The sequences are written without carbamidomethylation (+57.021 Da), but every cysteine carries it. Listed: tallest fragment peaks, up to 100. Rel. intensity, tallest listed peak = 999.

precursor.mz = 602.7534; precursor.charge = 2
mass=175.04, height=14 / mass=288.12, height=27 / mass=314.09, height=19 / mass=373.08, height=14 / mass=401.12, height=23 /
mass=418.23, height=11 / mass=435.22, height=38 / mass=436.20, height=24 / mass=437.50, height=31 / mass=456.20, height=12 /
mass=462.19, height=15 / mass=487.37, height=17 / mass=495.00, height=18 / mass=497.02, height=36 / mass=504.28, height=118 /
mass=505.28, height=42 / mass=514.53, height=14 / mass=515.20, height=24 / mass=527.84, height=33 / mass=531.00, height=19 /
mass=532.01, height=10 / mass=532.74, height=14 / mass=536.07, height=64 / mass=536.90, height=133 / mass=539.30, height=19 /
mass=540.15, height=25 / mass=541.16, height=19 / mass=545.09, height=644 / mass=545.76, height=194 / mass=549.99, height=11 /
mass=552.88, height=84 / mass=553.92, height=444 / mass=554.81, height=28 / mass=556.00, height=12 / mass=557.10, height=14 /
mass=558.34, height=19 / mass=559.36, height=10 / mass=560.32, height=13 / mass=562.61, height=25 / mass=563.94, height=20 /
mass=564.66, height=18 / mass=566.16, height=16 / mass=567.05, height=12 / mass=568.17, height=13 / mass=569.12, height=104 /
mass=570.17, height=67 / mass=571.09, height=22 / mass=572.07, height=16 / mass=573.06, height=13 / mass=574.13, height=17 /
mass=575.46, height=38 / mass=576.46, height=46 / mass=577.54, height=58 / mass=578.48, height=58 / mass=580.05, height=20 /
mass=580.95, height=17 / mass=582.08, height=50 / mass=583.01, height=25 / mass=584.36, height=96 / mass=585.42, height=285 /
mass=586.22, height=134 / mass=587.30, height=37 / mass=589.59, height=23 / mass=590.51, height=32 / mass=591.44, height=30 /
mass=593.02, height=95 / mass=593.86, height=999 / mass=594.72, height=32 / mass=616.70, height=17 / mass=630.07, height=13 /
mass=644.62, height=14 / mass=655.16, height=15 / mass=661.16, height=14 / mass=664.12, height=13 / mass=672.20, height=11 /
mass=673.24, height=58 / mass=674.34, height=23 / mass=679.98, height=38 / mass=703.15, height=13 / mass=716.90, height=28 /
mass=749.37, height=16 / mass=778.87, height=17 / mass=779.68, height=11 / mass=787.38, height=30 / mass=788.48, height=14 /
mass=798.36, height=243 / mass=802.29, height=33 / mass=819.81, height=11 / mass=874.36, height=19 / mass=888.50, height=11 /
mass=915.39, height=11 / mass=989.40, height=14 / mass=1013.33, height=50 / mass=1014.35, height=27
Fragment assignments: 288.12 = y2 +LR | 435.22 = y3 +F | 673.24 = y5 +AS(ph) | 787.38 = y6 +N | 504.28 = y4-H3PO4 | 584.36 = y4-H2O | 575.46 = y5-H3PO4 | 401.12 = b4-NH3 | 515.20 = b5-NH3 | 1013.33 = b9-NH3 | 585.42 = b6-H2O or y4-NH3 | 553.92 = precursor-H3PO4++ | 593.86 = precursor-H2O++ | 505.28 = y4-H3PO4 iso1 | 674.34 = y5 iso1 | 788.48 = y6 iso1 | 1014.35 = b9-NH3 iso1
Top hit: QSDSNAS(ph)FLR
Confidence: 0.99
Could also be: none in contention
Mods: phosphorylation on S7
Elemental formula: C46H74N15O21P
Precursor error: +0.1 ppm
Share of listed intensity explained: 43%
Bonds covered: 4 of 9
Observed mass: 1203.492 Da

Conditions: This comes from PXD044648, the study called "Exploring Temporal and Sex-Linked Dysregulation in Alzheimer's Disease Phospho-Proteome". The analysed material came from Mus musculus. Global hippocampal phosphoproteome profiling of the 5XFAD familial Alzheimer's disease mouse model versus wild-type mice across three ages (three, six and nine months) with equal numbers of males and females. These runs belong to the nine-month time point. Recorded for this sample: material: hippocampus; time: 9 months of age; extract: TiO2-enriched phosphopeptides. Cleaved with trypsin. Mass spectrometer LTQ Orbitrap Elite, fragmentation CID. Fragments were measured at unit resolution, so match them within 0.5 m/z.